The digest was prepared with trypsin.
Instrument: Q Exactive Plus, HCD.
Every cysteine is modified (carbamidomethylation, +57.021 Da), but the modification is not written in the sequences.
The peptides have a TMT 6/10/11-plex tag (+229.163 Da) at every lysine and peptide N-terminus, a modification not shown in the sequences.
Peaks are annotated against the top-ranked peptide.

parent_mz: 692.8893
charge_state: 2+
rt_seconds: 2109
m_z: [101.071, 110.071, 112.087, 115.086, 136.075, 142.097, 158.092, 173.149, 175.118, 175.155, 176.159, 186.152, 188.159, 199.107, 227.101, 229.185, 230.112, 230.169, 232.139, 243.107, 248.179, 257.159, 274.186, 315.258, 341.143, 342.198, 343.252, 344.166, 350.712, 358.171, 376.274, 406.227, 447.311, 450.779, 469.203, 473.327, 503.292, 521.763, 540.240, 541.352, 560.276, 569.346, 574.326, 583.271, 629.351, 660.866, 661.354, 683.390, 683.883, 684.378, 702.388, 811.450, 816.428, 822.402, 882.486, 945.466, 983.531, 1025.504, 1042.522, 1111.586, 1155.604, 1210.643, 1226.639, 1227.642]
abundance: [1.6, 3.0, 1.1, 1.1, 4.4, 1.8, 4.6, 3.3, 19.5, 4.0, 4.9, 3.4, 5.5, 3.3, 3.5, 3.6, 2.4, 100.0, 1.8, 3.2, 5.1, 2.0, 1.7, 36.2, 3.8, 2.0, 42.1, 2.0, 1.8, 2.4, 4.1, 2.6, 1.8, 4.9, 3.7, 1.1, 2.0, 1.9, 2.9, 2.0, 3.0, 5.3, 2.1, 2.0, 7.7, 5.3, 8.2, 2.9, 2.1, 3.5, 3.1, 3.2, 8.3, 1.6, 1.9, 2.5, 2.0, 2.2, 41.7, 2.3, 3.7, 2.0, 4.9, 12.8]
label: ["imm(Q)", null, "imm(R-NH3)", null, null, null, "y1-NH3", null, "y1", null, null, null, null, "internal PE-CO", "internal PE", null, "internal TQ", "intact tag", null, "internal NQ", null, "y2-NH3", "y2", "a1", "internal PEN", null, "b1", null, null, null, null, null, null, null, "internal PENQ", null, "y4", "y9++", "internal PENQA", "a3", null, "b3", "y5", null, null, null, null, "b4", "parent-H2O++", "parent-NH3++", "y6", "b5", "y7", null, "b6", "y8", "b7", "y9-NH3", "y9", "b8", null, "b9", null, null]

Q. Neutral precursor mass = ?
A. (m/z − 1.00728) × 2 = 1383.764 Da.

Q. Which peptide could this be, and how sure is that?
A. {"LPENQATQVR": "99%"}